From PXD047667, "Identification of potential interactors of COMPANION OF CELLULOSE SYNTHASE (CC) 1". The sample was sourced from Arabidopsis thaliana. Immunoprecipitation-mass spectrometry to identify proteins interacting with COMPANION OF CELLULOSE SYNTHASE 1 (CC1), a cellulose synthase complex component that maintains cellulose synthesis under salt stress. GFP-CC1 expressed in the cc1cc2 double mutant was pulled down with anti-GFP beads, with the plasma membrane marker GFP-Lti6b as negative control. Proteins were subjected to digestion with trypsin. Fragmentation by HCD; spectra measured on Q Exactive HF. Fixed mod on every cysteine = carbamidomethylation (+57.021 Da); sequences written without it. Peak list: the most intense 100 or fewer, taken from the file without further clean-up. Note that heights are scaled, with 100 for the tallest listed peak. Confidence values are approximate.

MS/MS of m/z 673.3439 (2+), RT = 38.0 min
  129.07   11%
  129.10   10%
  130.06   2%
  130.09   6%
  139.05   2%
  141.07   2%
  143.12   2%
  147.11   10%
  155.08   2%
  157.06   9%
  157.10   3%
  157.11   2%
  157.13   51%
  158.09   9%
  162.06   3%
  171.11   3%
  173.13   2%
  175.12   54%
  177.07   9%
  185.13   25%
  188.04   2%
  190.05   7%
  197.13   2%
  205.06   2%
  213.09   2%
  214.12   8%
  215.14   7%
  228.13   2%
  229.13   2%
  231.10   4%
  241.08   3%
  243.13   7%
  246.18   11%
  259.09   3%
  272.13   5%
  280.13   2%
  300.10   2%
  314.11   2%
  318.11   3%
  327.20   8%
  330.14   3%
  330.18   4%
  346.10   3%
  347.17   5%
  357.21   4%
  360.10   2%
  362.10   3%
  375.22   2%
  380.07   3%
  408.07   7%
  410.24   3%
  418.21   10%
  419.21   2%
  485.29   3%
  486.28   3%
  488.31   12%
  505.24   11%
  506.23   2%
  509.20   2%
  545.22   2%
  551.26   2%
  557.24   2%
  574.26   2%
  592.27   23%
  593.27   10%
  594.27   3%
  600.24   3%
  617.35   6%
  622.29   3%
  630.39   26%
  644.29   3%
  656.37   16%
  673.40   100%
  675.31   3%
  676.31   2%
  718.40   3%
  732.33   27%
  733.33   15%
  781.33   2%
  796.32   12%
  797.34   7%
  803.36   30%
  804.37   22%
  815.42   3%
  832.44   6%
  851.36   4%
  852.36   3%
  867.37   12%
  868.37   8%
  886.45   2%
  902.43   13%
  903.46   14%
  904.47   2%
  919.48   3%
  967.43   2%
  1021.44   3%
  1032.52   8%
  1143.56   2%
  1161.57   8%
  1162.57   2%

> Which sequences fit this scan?
ALEEANTELEVK (confidence 0.99)

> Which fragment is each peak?
- y1, 147.11
- y2, 246.18
- y3, 375.22
- y4, 488.31
- y5, 617.35
- y6, 718.40
- y7, 832.44
- y9, 1032.52
- y10, 1161.57
- b2, 185.13
- y1-H2O, 129.10
- y1-NH3, 130.09
- y3-H2O, 357.21
- y7-NH3, 815.42
- y8-NH3, 886.45
- y10-H2O, 1143.56
- a2, 157.13
- y10 iso1, 1162.57

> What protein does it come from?
Keratin, type I cytoskeletal 17 (KRT17, Q04695, Homo sapiens), residues 104 to 115.

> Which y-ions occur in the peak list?
y1, y2, y3, y4, y5, y6, y7, y9 and y10.

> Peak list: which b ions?
b2.

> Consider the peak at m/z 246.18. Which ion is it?
The signal at m/z 246.18 is annotated y2: the last 2 residues (VK), charge 1+.